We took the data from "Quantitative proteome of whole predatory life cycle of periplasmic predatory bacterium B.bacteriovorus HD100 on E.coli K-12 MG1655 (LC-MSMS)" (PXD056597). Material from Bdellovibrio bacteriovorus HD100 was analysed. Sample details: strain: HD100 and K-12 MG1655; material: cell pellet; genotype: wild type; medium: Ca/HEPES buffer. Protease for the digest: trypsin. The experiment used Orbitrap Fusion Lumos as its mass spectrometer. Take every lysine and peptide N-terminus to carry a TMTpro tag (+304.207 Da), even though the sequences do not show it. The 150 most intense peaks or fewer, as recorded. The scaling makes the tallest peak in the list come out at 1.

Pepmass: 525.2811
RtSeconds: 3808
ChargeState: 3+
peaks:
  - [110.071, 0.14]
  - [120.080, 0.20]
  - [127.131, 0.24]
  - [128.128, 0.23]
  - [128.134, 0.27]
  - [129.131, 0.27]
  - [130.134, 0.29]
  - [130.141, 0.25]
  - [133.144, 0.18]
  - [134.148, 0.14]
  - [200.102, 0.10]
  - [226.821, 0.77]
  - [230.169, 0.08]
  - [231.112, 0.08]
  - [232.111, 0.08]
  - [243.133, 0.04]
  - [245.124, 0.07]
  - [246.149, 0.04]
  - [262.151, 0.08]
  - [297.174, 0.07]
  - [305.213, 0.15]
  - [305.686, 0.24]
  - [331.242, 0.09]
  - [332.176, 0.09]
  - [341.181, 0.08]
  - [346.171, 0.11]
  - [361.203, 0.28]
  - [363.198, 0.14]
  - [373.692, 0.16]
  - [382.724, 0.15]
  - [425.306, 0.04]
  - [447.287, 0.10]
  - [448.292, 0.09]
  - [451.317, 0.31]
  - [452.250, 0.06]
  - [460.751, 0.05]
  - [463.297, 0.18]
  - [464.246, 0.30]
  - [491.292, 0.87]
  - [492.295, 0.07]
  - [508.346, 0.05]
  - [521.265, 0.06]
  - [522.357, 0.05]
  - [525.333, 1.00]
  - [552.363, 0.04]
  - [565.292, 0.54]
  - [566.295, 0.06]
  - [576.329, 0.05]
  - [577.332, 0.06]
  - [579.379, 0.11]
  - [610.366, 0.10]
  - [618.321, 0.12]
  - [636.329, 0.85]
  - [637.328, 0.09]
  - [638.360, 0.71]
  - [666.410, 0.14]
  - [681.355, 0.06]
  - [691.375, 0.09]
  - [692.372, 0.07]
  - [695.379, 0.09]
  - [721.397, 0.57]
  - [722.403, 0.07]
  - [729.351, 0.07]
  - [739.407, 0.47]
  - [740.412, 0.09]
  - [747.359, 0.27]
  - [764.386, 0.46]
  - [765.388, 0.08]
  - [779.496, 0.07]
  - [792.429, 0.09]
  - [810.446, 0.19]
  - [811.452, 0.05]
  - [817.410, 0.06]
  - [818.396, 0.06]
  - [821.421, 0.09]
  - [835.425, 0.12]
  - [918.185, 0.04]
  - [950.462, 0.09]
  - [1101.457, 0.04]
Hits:
#1 WFTAQATTTSR (99%)
Modifications: only the fixed ones; Chemical formula: C64[13C]7H109N17[15N]2O21; Monoisotopic mass: 1572.8221 Da; Error: -0.4 ppm; Intensity explained: 64%; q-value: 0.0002; Source protein: Aminopeptidase N (pepN, Q6MK88); Location: 752-762; Residues whose order the peaks leave open: S10-R11
Interpreted peaks: 120.080 imm(F), 127.131 reporter, 128.128 reporter, 128.134 reporter, 129.131 reporter, 130.134 reporter, 130.141 reporter, 133.144 reporter, 134.148 reporter, 200.102 AQ internal, 245.124 y2-NH3, 262.151 y2, 305.213 whole tag, 346.171 y3-NH3, 363.198 y3, 373.692 y7-H2O++, 463.297 a1, 464.246 y4, 491.292 b1, 492.295 b1 isotope, 565.292 y5, 566.295 y5 isotope, 610.366 a2, 618.321 y6-H2O, 636.329 y6, 637.328 y6 isotope, 638.360 b2, 721.397 b3-H2O, 722.403 b3-H2O isotope, 739.407 b3, 740.412 b3 isotope, 747.359 y7-NH3, 764.386 y7, 765.388 y7 isotope, 792.429 b4-H2O, 810.446 b4, 811.452 b4 isotope, 817.410 y8-H2O, 818.396 y8-NH3, 835.425 y8